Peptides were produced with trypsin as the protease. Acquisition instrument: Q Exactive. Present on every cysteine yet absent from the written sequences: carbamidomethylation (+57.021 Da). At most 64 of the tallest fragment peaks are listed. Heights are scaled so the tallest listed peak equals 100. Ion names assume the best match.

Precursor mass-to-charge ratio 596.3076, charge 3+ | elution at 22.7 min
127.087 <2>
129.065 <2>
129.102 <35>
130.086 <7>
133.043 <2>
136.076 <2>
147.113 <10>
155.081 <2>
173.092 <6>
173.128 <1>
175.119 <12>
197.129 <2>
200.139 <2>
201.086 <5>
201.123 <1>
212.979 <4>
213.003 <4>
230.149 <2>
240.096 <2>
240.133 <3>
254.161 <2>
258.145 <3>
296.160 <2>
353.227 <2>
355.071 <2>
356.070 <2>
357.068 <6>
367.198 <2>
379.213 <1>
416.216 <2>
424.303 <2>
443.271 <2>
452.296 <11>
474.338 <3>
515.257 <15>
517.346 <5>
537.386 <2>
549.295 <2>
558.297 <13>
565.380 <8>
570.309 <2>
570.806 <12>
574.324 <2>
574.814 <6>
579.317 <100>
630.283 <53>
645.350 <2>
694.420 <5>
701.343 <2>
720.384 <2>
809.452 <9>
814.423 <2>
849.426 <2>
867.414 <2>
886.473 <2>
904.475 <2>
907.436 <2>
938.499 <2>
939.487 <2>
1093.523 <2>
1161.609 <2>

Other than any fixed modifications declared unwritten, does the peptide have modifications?
Modifications to report: none.

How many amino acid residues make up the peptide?
Length: 15 residues.

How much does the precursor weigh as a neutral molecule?
1785.901 Da, i.e. (m/z − 1.00728) × 3.

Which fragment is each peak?
ion	m/z
y1	147.113
y6	720.384
y7	849.426
b2	254.161
b3	353.227
b4	452.296
b5	565.380
b6	694.420
b7	809.452
b8	938.499
y1-H2O	129.102
y1-NH3	130.086
y5-NH3	574.324
y7-H2O^2	416.216
a4	424.303
a5	537.386

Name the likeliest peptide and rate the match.
  RPVVLEDEEEQSTKK, probability 0.90